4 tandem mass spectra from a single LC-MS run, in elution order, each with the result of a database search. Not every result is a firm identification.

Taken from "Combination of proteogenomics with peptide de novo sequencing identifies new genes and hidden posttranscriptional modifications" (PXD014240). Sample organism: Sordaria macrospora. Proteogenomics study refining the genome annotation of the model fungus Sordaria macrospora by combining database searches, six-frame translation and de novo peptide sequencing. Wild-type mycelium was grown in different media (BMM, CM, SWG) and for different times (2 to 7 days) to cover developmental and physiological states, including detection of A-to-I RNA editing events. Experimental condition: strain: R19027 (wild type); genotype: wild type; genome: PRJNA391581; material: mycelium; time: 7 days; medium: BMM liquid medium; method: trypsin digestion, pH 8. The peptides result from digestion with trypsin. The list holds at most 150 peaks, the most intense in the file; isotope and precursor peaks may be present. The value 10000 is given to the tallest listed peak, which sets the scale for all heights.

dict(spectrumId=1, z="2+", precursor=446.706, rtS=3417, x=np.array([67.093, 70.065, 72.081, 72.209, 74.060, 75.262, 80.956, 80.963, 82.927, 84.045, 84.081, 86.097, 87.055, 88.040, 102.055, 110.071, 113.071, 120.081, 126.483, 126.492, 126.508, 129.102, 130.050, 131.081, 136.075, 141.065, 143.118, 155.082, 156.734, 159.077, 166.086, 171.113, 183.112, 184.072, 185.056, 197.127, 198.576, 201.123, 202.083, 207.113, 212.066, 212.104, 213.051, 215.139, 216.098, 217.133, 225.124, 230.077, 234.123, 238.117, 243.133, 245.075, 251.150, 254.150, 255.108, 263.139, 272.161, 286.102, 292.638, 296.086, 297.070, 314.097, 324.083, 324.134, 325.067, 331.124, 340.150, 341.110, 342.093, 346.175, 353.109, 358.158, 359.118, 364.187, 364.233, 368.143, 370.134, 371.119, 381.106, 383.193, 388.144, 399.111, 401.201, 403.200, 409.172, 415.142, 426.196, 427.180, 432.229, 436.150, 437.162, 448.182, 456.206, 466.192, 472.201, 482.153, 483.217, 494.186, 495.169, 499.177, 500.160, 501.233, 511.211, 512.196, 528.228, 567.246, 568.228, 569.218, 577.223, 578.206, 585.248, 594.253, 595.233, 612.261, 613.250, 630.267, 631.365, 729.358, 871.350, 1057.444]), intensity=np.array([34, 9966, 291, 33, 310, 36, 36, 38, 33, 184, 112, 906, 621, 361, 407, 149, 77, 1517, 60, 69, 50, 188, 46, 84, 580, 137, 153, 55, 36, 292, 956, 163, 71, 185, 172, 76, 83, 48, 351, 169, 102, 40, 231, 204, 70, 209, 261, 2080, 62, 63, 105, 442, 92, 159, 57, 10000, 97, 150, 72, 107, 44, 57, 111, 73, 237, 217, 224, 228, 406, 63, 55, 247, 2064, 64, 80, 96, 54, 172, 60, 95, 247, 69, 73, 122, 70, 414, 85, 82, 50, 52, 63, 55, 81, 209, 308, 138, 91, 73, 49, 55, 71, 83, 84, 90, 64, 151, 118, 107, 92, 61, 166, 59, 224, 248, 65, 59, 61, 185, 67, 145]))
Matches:
1. NDELGTPF | confident, 98%
Elemental formula: C39H57N9O15 | Monoisotopic mass: 891.3974 Da | Matched intensity: 81% | Backbone bonds with an ion: 6 of 7 | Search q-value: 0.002 | From protein: glycine--tRNA ligase (SMACR_08842, A0A8S8ZGD1) | Protein positions: 658-665 | Peptide ends: one end was not made by the enzyme
Peak identities:
70.07: imm. P
74.06: imm. T
84.05: imm. E-H2O
86.10: imm. L/I
87.06: a1
88.04: imm. D
102.06: imm. E
120.08: imm. F
131.08: int GT-CO
141.07: int GT-H2O
143.12: int LG-CO
159.08: int GT
166.09: y1
171.11: int LG
202.08: a2
212.07: b2-H2O
213.05: b2-NH3
215.14: int EL-CO
225.12: int EL-H2O
230.08: b2
243.13: int EL
245.08: int DE
254.15: int LGT-H2O
263.14: y2
272.16: int LGT
331.12: a3
340.15: int DEL-H2O
341.11: b3-H2O
342.09: b3-NH3
346.18: y3-H2O
358.16: int DEL
359.12: b3
364.19: y3
401.20: int ELGT
403.20: y4-H2O
472.20: b4
511.21: b5-H2O
512.20: b5-NH3
612.26: b6-H2O
613.25: b6-NH3
630.27: b6

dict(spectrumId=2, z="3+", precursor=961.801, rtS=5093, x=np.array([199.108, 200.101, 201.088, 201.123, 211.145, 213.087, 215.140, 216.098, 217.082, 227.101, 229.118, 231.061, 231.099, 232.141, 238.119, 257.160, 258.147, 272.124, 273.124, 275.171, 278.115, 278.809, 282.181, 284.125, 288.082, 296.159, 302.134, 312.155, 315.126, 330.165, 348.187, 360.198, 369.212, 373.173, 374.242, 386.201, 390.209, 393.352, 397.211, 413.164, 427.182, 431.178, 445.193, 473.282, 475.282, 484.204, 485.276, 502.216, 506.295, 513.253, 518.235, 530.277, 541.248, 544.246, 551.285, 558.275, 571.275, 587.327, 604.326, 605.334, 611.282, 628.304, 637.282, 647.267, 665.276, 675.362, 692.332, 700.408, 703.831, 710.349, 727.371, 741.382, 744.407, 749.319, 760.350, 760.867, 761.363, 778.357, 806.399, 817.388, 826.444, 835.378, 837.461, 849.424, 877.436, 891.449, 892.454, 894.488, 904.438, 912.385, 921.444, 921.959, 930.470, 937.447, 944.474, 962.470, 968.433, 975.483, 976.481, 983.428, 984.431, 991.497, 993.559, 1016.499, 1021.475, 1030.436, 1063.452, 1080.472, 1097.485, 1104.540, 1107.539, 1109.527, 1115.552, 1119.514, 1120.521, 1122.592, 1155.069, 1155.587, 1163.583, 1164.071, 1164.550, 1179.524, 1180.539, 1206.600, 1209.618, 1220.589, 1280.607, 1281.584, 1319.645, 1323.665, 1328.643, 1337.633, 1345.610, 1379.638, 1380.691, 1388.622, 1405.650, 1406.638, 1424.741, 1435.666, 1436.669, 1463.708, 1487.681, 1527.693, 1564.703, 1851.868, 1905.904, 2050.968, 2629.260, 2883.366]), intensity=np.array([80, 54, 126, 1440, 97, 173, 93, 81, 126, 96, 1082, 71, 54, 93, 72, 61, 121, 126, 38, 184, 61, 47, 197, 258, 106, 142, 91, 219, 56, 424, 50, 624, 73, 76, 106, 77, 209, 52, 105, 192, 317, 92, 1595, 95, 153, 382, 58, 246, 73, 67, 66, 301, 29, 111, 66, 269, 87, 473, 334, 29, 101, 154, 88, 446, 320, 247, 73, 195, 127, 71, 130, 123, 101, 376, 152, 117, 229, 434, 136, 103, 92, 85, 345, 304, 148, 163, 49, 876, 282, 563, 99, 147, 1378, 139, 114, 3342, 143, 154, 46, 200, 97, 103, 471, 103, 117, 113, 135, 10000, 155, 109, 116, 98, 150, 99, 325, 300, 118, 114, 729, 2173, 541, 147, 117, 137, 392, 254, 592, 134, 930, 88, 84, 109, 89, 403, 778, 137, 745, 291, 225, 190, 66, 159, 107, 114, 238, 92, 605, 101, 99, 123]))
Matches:
1. ETAEAYLGGQVTNAVVTVPAYFN[Ammonia-loss]DSQR | leaning, 70%
2. something unlisted | doubtful, 30%
Peak identities:
201.09: int AE
201.12: int VT
213.09: b2-H2O
216.10: int TN
231.10: b2
272.12: int AEA
284.13: b3-H2O
302.13: b3
369.21: int TVPA
373.17: int TAEA
386.20: int GQVT
390.21: y3
413.16: b4-H2O
431.18: b4
484.20: b5-H2O
502.22: b5
637.28: a6
647.27: b6-H2O
665.28: b6
749.32: y6
760.35: b7-H2O
778.36: b7
817.39: b8-H2O
835.38: b8
912.39: y7
983.43: y8
984.43: y8 13C
1016.50: y19-NH3(2+)
1063.45: y9-NH3
1080.47: y9
1119.51: b11
1179.52: y10
1220.59: b12
1280.61: y11
1379.64: y12
1388.62: b14-NH3
1405.65: b14
1487.68: b15-NH3
2883.37: precursor

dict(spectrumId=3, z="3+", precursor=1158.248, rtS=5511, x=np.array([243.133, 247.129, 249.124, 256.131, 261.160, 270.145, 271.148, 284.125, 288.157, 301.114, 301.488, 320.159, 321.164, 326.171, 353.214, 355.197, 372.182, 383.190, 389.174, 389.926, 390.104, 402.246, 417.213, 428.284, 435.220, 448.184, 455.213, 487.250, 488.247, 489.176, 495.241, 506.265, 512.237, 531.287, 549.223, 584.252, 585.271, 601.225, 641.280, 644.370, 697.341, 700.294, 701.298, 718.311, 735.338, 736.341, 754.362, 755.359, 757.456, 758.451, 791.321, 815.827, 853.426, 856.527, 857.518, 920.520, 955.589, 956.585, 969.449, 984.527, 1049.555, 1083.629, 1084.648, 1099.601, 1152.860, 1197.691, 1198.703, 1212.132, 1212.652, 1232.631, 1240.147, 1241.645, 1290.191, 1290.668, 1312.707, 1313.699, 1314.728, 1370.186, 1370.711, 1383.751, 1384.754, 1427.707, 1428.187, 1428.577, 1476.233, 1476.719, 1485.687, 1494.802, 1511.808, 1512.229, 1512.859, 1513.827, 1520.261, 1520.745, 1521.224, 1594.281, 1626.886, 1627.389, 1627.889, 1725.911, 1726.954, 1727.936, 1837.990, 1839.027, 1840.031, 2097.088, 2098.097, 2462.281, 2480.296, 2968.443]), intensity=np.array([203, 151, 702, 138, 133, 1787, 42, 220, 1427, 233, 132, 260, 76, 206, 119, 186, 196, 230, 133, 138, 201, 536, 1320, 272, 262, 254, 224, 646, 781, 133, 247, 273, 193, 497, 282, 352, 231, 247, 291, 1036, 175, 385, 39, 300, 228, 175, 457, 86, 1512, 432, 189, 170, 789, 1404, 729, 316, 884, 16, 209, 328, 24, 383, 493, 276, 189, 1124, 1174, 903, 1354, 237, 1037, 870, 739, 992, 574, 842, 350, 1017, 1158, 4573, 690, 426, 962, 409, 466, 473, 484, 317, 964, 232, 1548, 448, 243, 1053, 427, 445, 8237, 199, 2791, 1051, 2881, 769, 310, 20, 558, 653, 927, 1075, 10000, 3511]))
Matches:
1. SVTFANDC[Carbamidomethyl]VGPEVEEIVN[Deamidated]KADNGAVVLLENLR | confident, 98%
Elemental formula: C149H242N40O53S | Monoisotopic mass: 3471.7192 Da | Matched intensity: 48% | Backbone bonds with an ion: 20 of 31 | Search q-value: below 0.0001 | From protein: Phosphoglycerate kinase (SMACR_03048, A0A8S8ZW14) | Protein positions: 92-123
Peak identities:
270.15: b3-H2O
271.15: b3-H2O 13C
284.13: int GPE
288.16: b3
301.11: int AND
320.16: int TFA
321.16: int TFA 13C
326.17: int PEV
383.19: int VGPE
390.10: int NDC[Carbamidomethyl]
402.25: y3
417.21: b4-H2O
435.22: b4
448.18: int FAND
455.21: int PEVE
488.25: b5-H2O
489.18: int NDC[Carbamidomethyl]V
506.27: b5
531.29: y4
584.25: int PEVEE
644.37: y5
697.34: int PEVEEI
718.31: b7-NH3
735.34: b7
736.34: b7 13C
757.46: y6
856.53: y7
955.59: y8
956.59: y8 13C
984.53: y18(2+)
1083.63: y10
1197.69: y11
1198.70: y11 13C
1240.15: y23(2+)
1312.71: y12
1313.70: y12 13C
1383.75: y13
1384.75: y13 13C
1494.80: y14-NH3
1626.89: y15
1627.89: y15 13C
1725.91: y16
1839.03: y17
2097.09: y19
2098.10: y19 13C
2462.28: y23-NH3

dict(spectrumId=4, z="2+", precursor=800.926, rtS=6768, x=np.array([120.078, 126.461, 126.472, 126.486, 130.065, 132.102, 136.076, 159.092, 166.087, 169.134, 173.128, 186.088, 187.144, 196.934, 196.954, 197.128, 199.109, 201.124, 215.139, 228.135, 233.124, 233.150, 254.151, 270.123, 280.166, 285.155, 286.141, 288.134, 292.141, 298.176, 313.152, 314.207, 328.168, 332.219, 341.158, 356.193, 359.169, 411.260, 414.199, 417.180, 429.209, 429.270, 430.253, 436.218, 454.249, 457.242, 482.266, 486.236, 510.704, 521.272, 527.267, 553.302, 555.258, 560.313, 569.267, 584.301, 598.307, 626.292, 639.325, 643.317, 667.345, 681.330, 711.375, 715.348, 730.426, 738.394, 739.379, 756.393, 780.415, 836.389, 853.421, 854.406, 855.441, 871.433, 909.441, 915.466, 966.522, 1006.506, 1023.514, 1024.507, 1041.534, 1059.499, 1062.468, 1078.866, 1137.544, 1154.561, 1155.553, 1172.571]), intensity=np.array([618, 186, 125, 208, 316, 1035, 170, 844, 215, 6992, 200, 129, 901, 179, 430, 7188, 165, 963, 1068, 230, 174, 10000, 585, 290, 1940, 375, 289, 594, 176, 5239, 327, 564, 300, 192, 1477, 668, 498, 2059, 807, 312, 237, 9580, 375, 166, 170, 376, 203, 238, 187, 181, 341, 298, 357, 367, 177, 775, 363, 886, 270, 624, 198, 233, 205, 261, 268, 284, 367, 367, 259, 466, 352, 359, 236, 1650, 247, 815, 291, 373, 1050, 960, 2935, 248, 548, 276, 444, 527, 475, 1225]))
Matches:
1. WTAVNALDLGMPVTL | confident, 99%
Elemental formula: C73H117N17O21S | Monoisotopic mass: 1599.8331 Da | Matched intensity: 81% | Backbone bonds with an ion: 10 of 14 | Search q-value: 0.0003 | From protein: 6-phosphogluconate dehydrogenase, decarboxylating (SMACR_02832, A0A8S9A005) | Protein positions: 267-281 | Peptide ends: one end was not made by the enzyme
Peak identities:
132.10: y1
159.09: imm. W
169.13: int PV-CO
173.13: int VT-CO
186.09: int NA
197.13: int PV
201.12: int VT
215.14: y2-H2O
233.15: y2
270.12: b2-H2O
280.17: int PVT-H2O
285.16: int AVN
286.14: int DLG
288.13: b2
298.18: int PVT
314.21: y3-H2O
328.17: int MPV
332.22: y3
341.16: b3-H2O
356.19: int AVNA
359.17: b3
411.26: y4-H2O
414.20: int NALD
417.18: int DLGM
429.27: y4
555.26: b5-NH3
560.31: y5
626.29: b6-NH3
643.32: b6
730.43: y7
738.39: b7-H2O
739.38: b7-NH3
756.39: b7
853.42: b8-H2O
854.41: b8-NH3
871.43: b8
966.52: b9-H2O
1023.51: b10-H2O
1041.53: b10
1154.56: b11-H2O
1172.57: b11